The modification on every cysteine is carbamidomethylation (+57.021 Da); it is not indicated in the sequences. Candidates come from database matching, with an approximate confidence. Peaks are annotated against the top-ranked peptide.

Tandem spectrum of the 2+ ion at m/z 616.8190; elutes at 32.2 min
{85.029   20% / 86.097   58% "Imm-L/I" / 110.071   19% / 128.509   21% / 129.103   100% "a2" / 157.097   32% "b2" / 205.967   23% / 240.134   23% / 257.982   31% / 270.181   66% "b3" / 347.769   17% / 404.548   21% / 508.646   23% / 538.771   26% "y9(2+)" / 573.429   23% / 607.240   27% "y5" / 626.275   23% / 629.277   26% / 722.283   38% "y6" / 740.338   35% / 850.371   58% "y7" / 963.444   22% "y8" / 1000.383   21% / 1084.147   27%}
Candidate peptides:
#1 GVLIKDEGNCK | almost certain, 99%
Modified residues: only the fixed ones; Elemental formula: C51H89N15O18S; Theoretical neutral mass: 1231.6231 Da; Precursor mass error: +0.3 ppm; Bonds covered: 5 of 10; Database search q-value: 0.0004; Order not fixed by the main ion series: G1-V2, E7-K11

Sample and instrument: The sample comes from Arabidopsis thaliana. Experimental condition: material: flowers, immunoprecipitated. Enzymatic digestion was performed using trypsin. Instrument used: Q Exactive.